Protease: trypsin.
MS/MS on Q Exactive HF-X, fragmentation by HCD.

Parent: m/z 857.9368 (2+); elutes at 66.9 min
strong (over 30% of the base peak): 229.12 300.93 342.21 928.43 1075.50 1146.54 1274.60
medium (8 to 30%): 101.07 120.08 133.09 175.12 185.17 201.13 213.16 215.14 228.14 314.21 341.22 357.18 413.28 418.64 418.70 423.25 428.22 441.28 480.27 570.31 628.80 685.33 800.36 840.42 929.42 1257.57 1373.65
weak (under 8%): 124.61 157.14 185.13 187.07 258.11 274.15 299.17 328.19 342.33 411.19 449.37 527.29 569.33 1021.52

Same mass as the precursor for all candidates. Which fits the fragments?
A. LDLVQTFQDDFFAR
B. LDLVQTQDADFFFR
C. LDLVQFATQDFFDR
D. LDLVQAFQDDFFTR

Best fit: D
Tally of matched b and y ions: 8 for A, 8 for B, 9 for C and 13 for D.

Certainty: firm
Peak labels: y1 +R (175.12), y3 +FT (423.25), y4 +F (570.31), y5 +D (685.33), y6 +D (800.36), y7 +Q (928.43), y8 +F (1075.50), y9 +A (1146.54), y10 +Q (1274.60), y11 +V (1373.65), b2 +LD (229.12), b3 +L (342.21), b4 +V (441.28), b5 +Q (569.33), y10-NH3 (1257.57), y10-H2O++ (628.80), a2 (201.13), a3 (314.21), a4 (413.28), internal-LV-CO (185.17), internal-LV (213.16), internal-VQ (228.14), internal-VQA (299.17), internal-DLV (328.19), internal-LVQ (341.22), Q immonium (101.07), F immonium (120.08)